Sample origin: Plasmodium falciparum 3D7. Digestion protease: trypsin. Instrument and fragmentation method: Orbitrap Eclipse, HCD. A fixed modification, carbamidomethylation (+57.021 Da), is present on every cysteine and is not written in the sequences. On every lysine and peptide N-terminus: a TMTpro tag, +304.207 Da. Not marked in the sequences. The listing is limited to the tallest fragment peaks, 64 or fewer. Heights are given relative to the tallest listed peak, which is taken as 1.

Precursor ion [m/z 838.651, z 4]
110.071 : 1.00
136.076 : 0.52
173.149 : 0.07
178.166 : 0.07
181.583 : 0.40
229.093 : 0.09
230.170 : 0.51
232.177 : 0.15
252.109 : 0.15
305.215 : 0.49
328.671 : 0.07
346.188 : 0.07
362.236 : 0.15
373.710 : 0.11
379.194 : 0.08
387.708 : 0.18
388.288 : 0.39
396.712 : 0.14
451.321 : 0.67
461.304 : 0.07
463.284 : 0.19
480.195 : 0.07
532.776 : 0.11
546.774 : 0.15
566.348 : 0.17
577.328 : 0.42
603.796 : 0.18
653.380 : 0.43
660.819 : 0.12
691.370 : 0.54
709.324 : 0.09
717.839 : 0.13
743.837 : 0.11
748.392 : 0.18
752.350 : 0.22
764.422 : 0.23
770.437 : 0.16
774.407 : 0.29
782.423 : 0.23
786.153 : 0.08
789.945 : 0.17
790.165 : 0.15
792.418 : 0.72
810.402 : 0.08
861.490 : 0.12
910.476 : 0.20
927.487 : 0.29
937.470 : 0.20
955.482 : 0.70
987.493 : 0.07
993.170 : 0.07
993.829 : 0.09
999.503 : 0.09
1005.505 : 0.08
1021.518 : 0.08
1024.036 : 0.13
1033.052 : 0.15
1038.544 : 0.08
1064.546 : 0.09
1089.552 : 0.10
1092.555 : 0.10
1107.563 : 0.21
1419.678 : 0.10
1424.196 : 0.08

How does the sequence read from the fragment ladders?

Neutral precursor mass: 3350.575 Da, from m/z 838.651 at charge 4+.

y series | from C-terminus | start H2O + H+ (19.018):
y1 451.321: +432.303 = K(+304.21)
y2 566.348: +115.027 = D
y3 653.380: +87.032 = S
y4 782.423: +129.043 = E
y5 910.476: +128.053 = Q
y6 1038.544: +128.068 = Q
Beyond the last y ion, up to the whole peptide (MH+): 2313.04 = unidentified residues

Starting from a proton (1.007), the b series reads from the N-terminus:
b1 362.236: +361.229 = G with the terminal +304.21
b2 463.284: +101.048 = T
b3 577.328: +114.044 = N
b4 691.370: +114.042 = N
b5 792.418: +101.048 = T
b6 955.482: +163.064 = Y

From b 955.482, y 1038.544 and the neutral mass: 1358.56 = unidentified residues

From these steps alone: GTNNTY<1358.56>QQESDK.

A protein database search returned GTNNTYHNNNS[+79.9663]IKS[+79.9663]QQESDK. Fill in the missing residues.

- HNNNS[+79.9663]IK[+304.2071]S[+79.9663]: calculated 1358.571, observed 1358.56
Calculated mass 3350.575 Da; observed 3350.575 Da.

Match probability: 99%
Fragment ions:
451.321: y1
566.348: y2
653.380: y3
782.423: y4
910.476: y5
1038.544: y6
362.236: b1
463.284: b2
577.328: b3
691.370: b4
792.418: b5
955.482: b6
546.774: b7^2
603.796: b8^2
660.819: b9^2
717.839: b10^2
1021.518: y6-17
1107.563: y7-98
770.437: y8-98^2
774.407: b5-18
937.470: b6-18
709.324: b10-17^2
752.350: b11-98^2
764.422: a5
927.487: a6
229.093: int. NN
252.109: int. HN
480.195: int. HNNN
110.071: imm H
136.076: imm Y
305.215: cleaved tag